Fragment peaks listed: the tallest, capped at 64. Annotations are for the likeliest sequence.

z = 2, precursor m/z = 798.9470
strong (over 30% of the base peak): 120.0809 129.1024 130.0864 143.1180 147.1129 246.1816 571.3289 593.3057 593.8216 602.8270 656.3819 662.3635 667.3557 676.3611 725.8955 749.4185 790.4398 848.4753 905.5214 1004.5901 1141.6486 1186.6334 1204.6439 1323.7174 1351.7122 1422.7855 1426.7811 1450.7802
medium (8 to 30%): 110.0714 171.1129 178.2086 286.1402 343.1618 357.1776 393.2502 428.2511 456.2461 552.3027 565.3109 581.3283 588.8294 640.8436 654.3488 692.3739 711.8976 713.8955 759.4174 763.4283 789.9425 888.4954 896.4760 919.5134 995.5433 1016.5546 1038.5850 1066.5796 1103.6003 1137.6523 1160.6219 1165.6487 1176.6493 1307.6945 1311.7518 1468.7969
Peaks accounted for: 147.1129 = y1, 246.1816 = y2, 393.2502 = y3, 581.3283 = y5, 749.4185 = y7, 905.5214 = y8, 1004.5901 = y9, 1141.6486 = y10, 571.3289 = y10(2+), 1311.7518 = y12, 656.3819 = y12(2+), 1426.7811 = y13, 713.8955 = y13(2+), 763.4283 = y14(2+), 171.1129 = b2, 286.1402 = b3, 343.1618 = b4, 456.2461 = b5, 593.3057 = b6, 692.3739 = b7, 848.4753 = b8, 1103.6003 = b11, 552.3027 = b11(2+), 1204.6439 = b12, 602.8270 = b12(2+), 1351.7122 = b13, 676.3611 = b13(2+), 1450.7802 = b14, 725.8955 = b14(2+), 129.1024 = y1-H2O, 130.0864 = y1-NH3, 888.4954 = y8-NH3, 1186.6334 = b12-H2O, 593.8216 = b12-H2O(2+), 667.3557 = b13-H2O(2+), 143.1180 = a2, 428.2511 = a5, 565.3109 = a6, 1176.6493 = a12, 1323.7174 = a13, 1422.7855 = a14, 789.9425 = prec-H2O(2+), 790.4398 = prec-NH3(2+), 357.1776 = int. PAST, 110.0714 = H immonium, 120.0809 = F immonium
Candidate: AVN(deam)GLHVRPASTFVK, probability 99%
Modified residues: deamidation on N3; Matched intensity: 86%; Order not shown by the fragments: P9-A10

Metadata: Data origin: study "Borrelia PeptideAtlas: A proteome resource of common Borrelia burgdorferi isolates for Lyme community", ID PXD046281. Sample species: Borreliella burgdorferi. Conditions of this sample: run type: fraction series; strain: B31-5A4; extract: total proteome, high pH reversed-phase fractionation; fraction: fraction 13.